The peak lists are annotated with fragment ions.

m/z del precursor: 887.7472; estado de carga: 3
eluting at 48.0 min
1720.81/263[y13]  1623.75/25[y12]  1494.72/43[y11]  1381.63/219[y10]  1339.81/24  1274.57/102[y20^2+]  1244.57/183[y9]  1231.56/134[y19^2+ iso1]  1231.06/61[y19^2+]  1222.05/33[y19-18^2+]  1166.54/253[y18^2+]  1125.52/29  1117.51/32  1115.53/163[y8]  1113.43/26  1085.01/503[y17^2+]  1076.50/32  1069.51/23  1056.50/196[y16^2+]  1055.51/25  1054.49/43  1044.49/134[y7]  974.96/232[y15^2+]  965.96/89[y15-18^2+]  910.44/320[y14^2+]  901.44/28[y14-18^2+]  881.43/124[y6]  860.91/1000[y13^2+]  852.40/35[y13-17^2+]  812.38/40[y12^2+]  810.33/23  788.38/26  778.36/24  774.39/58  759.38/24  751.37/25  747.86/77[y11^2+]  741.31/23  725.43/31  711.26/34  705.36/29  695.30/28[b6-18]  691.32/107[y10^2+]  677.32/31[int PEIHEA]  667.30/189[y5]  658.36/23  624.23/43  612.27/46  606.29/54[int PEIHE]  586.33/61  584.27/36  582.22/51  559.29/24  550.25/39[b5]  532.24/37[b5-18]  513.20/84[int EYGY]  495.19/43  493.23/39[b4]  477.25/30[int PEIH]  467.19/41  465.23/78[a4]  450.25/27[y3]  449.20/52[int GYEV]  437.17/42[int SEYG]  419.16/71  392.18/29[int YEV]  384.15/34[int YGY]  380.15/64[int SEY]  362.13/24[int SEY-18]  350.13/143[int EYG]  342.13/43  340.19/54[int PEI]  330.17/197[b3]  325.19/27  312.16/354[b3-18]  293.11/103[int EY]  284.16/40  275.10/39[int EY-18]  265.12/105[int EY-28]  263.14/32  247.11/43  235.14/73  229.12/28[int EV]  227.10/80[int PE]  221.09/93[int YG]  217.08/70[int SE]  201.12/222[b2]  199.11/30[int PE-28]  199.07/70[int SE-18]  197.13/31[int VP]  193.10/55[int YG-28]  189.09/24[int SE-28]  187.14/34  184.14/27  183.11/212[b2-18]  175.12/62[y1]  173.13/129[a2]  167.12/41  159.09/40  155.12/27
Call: LSEYGYEVPEIHEAYK(+86.04)GC(+57.02)FQR
Confidence: good
Modifications: hydroxyisobutyrylation on K16 and carbamidomethylation on C18 | Chemical formula: C120H173N29O38S | Calculated mass: 2660.2217 Da | Precursor mass error: -0.7 ppm | Explained intensity: 84% | Observed mass: 2660.220 Da | Order not fixed by the main ion series: G17-C18, F19-Q20

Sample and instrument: Sample conditions: organism: Botrytis cinerea; strain: B05.10; material: mycelium; genotype: wild type; medium: YEPD; extract: anti-lactyllysine enriched tryptic peptides. The digesting enzyme was trypsin. How were the spectra acquired? On Q Exactive HF, using HCD.